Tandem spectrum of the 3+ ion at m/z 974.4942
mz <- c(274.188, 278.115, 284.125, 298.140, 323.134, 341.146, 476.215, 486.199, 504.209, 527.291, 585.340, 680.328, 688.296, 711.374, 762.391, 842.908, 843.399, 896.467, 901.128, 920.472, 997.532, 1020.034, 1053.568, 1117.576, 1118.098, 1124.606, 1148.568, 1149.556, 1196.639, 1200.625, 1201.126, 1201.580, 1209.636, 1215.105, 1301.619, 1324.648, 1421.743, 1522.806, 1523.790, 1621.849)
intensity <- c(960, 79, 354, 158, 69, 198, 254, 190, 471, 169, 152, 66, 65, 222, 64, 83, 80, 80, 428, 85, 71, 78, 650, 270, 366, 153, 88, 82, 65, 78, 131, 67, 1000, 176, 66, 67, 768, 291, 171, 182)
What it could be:
#1 YGPGEPSPVSETVVTPEAAPEKNPVDVR	90%
PTMs: none
Elemental formula: C128H201N33O45
Mass error: +5.2 ppm
Matched intensity: 80%
Taxon: Mus musculus
Precursor neutral mass: 2920.461 Da
Stretches of unproven order: Y1-G2, P3-E5, P6-S7, P8-V13, P16-A18, P20-N23, P24-D26, V27-R28
Peaks accounted for: y2 (274.188) | y5 (585.340) | y9 (1053.568) | y9^2 (527.291) | y10 (1124.606) | y13 (1421.743) | y13^2 (711.374) | y14 (1522.806) | y15 (1621.849) | y21^2 (1117.576) | y23^2 (1209.636) | y26^3 (901.128) | b5 (504.209) | b7 (688.296) | b26^2 (1324.648) | y23-H2O^2 (1200.625) | y23-NH3^2 (1201.126) | b5-H2O (486.199) | a5 (476.215) | int(PGE) (284.125) | int(PEA) (298.140) | int(GPGE) (341.146)

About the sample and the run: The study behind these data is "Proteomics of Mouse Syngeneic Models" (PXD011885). The origin of the sample is Mus musculus. Ten commonly used mouse syngeneic tumor models were characterised by proteomics, alongside genomics and transcriptomics, to compare them with human tumors for immuno-oncology model selection. Cells grown in vitro and tumors grown in immunocompetent strain-matched mice were split into membrane-enriched and soluble fractions. These runs are membrane fractions, one per model. Conditions of this sample: strain: RENCA; tumor type: renal cancer; extract: membrane-enriched fraction. Enzyme: trypsin. Instrument: Q Exactive (fragmentation by HCD).